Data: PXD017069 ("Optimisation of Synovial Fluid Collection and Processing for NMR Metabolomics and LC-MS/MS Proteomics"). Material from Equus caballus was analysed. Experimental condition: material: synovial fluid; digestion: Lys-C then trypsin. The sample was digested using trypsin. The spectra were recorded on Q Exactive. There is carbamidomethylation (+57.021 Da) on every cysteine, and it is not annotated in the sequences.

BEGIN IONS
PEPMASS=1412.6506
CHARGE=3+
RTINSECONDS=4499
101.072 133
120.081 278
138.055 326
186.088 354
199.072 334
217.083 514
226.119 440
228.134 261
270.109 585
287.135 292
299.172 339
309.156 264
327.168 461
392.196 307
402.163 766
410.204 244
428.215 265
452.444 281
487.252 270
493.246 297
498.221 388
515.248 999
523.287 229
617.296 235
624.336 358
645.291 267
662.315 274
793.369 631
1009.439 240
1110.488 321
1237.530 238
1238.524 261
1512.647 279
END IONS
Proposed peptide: DTANLFPQTTLTLSMQPDTEGTFDVECLTTDHYTGGMK
Estimated confidence: strong
Alternative assignments: none close
Mods: only the fixed ones; Precursor error: +6.6 ppm; Protein match: Ceruloplasmin (CP, F6PQ46); Residues: 672-709
Peak annotations:
515.248 b5
402.163 b4
793.369 y7
270.109 b3-18
217.083 b2
327.168 internal PQT
226.119 internal PQ
498.221 b5-17
186.088 internal AN
299.172 internal ANL
199.072 b2-18
1110.488 y10
392.196 y4
493.246 y5
287.135 internal TAN
1512.647 y13
120.081 imm(F)
662.315 b6
487.252 a5
645.291 b6-17
428.215 internal PQTT
309.156 internal PQT-18
228.134 internal NL
1009.439 y9
1237.530 y22^2
101.072 imm(Q)